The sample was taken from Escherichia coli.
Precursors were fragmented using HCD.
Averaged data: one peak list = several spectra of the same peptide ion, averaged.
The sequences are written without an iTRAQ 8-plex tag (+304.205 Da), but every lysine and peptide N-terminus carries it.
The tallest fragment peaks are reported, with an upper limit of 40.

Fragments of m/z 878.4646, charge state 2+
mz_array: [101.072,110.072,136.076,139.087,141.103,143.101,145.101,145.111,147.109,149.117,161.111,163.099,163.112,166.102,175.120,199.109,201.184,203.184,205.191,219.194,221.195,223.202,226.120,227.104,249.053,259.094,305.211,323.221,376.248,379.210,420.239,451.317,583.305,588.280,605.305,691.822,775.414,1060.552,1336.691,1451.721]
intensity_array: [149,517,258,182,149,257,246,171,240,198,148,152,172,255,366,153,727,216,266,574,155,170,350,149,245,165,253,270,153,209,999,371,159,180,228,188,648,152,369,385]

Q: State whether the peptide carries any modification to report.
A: Affirmative: deamidation on N1.

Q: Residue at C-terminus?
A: Arginine (R)

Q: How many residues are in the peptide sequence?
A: Residue count: 13.

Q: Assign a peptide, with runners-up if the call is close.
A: N[Deamidated]YLGIDGIPEFGR
Match confidence: very high, 99%
Other candidates: none in contention

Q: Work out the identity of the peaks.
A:
ion	m/z
y1	175.120
y3	379.210
y5	605.305
y7	775.414
y10	1060.552
y12	1336.691
b1	420.239
b2	583.305
y5-NH3	588.280
imm(Y)	136.076
intact tag	305.211

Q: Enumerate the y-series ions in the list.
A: y1, y3, y5, y7, y10 and y12.

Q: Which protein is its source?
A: Aspartate aminotransferase (aspC, P00509), residues 64 to 76.

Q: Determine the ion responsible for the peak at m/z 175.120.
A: m/z 175.120 corresponds to y1, i.e. the last residue (R), charge 1+.

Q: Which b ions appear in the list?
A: b1 and b2.